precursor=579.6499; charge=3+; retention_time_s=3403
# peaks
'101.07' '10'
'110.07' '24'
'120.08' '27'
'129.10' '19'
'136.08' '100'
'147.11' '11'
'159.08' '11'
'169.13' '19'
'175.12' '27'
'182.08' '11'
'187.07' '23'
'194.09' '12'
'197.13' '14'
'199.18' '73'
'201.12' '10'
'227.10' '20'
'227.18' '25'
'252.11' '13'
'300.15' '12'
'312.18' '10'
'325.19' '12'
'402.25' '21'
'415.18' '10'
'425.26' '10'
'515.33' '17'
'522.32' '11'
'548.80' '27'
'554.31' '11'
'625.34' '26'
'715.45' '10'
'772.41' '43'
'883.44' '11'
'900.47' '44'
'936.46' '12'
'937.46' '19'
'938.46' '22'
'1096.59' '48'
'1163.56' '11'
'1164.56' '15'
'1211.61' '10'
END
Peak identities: y1 +R 175.12, y2 +H 312.18, y3 +L 425.26, y4 +E 554.31, y5 +A 625.34, y6 +F 772.41, y7 +Q 900.47, y9 +PV 1096.59, y9++ 548.80, y10 +D 1211.61, b2 +LL 227.18, y7-NH3 883.44, a2 199.18, int. GE-CO 159.08, int. PV-CO 169.13, int. GE 187.07, int. PV 197.13, int. LGE 300.15, int. PVQ 325.19, int. GELD 415.18, imm Q 101.07, imm H 110.07, imm F 120.08
Likeliest peptide: LLGELDPVQFAELHR - confident
Modified residues: none
Elemental formula: C79H125N21O23
Theoretical neutral mass: 1735.9257 Da
Precursor error: +1.2 ppm
Share of listed intensity explained: 61%
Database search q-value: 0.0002
Observed mass: 1735.928 Da
Order not shown by the fragments: G3-L5, P7-V8

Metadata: Proteolysis: trypsin. Run on Q Exactive HF-X.